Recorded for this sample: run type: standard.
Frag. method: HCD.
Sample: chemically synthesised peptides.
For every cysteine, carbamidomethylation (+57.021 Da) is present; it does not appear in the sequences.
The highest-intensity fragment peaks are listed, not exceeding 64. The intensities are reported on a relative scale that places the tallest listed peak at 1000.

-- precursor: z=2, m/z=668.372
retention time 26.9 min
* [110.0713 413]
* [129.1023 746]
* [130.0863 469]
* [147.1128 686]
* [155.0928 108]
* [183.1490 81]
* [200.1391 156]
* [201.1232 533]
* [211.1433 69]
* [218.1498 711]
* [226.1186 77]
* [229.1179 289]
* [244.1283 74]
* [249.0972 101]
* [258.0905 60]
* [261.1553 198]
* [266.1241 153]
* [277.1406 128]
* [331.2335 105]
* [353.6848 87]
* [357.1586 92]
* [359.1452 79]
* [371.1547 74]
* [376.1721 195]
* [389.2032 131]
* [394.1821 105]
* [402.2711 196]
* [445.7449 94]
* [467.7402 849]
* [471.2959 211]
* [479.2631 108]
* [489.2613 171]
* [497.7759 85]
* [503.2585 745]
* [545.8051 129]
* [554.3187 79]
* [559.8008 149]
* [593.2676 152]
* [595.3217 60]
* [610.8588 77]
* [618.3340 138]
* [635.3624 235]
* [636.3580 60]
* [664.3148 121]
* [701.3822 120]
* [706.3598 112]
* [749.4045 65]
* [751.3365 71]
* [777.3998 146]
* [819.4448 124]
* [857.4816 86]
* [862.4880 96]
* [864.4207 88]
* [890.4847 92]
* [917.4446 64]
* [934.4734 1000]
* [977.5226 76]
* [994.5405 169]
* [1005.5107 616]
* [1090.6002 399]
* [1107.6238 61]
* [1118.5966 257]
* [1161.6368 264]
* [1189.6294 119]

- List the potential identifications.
  DLLHRPSDALAK
Assignment confidence: very high

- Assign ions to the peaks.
  b8+ 934.4734, b8++ 467.7402, y1-H2O+ 129.1023, b9++ 503.2585, y2+ 218.1498, y1+ 147.1128, b9+ 1005.5107, a2+ 201.1232, y1-NH3+ 130.0863, imm(H) 110.0713, y10-NH3+ 1090.6002, b2+ 229.1179, a11+ 1161.6368, b10+ 1118.5966, b5+ 635.3624, y4+ 402.2711, y9-NH3++ 489.2613, y9+ 994.5405, y2-H2O+ 200.1391, b10++ 559.8008, b5-NH3+ 618.3340, y10-NH3++ 545.8051, b7+ 819.4448, y7+ 701.3822, b11+ 1189.6294, b4+ 479.2631, y3+ 331.2335, y8+ 857.4816, y9++ 497.7759, y10++ 554.3187, y11++ 610.8588, y9-NH3+ 977.5226, int(PSDA) 371.1547, b8-NH3+ 917.4446, y10+ 1107.6238, b11++ 595.3217